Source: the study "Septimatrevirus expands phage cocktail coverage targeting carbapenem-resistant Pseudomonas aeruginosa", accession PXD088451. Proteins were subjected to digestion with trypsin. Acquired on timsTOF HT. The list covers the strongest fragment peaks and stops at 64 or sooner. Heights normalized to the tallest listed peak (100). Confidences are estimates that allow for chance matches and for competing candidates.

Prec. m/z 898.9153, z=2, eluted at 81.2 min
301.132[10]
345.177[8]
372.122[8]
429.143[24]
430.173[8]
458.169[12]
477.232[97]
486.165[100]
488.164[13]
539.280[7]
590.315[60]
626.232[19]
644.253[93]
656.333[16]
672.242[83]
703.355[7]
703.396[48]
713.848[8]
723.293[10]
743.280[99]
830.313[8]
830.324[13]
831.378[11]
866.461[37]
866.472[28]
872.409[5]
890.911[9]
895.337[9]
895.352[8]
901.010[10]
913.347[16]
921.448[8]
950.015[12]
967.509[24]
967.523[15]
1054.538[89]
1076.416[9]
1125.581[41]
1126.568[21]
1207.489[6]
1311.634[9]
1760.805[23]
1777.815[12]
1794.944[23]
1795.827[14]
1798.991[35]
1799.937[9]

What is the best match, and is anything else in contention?
(-17.03)-QMEGGWASTYLIDQSK (confidence 99%)

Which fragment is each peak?
477.23 is y4, 590.32 is y5 +I, 703.40 is y6 +L, 866.46 is y7 +Y, 967.51 is y8 +T, 1054.54 is y9 +S, 1125.58 is y10 +A, 656.33 is y11++ +W, 372.12 is b3 +(-17.03)-QME, 429.14 is b4 +G, 486.17 is b5 +G, 672.24 is b6 +W, 743.28 is b7 +A, 830.31 is b8 +S, 345.18 is y3-NH3, 913.35 is b9-H2O, 1076.42 is b10-H2O, 458.17 is a5, 644.25 is a6, 430.17 is int. EGGW